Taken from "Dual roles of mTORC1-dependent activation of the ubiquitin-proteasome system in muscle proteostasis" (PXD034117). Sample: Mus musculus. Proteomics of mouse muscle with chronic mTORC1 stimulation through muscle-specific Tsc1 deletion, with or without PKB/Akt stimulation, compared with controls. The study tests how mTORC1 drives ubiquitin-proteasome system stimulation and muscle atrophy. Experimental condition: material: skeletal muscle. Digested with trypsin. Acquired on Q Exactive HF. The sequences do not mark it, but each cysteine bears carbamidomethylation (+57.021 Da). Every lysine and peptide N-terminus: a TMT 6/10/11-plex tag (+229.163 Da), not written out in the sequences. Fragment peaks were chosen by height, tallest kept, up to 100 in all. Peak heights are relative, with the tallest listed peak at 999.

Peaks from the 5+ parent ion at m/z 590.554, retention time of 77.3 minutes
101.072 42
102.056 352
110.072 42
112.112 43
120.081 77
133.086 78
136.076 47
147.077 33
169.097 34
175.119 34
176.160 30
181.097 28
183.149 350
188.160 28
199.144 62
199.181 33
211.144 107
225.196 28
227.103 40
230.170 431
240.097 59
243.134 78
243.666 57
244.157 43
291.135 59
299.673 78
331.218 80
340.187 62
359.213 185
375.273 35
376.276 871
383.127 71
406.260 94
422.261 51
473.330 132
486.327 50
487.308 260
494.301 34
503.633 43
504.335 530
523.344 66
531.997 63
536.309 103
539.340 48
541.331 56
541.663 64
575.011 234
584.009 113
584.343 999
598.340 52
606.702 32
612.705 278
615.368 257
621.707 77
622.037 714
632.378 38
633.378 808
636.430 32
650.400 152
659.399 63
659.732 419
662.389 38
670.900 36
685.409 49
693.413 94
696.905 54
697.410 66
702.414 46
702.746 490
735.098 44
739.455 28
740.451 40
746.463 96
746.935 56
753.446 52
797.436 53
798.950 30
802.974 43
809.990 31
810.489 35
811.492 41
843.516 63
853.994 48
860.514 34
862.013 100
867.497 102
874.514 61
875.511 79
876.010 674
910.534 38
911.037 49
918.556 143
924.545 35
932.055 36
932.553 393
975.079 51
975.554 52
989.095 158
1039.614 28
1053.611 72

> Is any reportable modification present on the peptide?
No.

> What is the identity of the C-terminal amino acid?
Lysine [K].

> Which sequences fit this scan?
EPEKEIRPALELLEPIEQK, secure, 99%

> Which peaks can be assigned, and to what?
* 101.072 = Q immonium
* 102.056 = E immonium
* 169.097 = internal PA
* 183.149 = internal PI-28
* 211.144 = internal PI
* 227.103 = internal PE
* 230.170 = intact tag
* 243.134 = internal EI
* 244.157 = y_2-17(2+)
* 331.218 = a_1
* 340.187 = internal LEP
* 359.213 = b_1
* 376.276 = y_1
* 422.261 = y_5(2+)
* 486.327 = y_2-18
* 487.308 = y_2-17
* 503.633 = b_9(3+)
* 504.335 = y_2
* 536.309 = b_5(2+)
* 541.331 = b_10(3+)
* 541.663 = b_10(3+) iso1
* 584.343 = b_11(3+)
* 615.368 = y_3-18
* 622.037 = b_12(3+)
* 633.378 = y_3
* 659.732 = b_13(3+)
* 662.389 = b_7-17(2+)
* 670.900 = b_7(2+)
* 702.746 = b_14(3+)
* 735.098 = b_15(3+)
* 746.463 = y_4
* 802.974 = b_10-17(2+)
* 811.492 = b_10(2+)
* 843.516 = y_5
* 867.497 = b_11-17(2+)
* 874.514 = y_13-17(2+)
* 876.010 = b_11(2+)
* 932.553 = b_12(2+)
* 989.095 = b_13(2+)
* 1053.611 = b_14(2+)

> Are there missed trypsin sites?
1 in total, after K4.

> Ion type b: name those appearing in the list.
b1, b5, b7, b9, b10, b11, b12, b13, b14 and b15.

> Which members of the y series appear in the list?
y1, y2, y3, y4 and y5.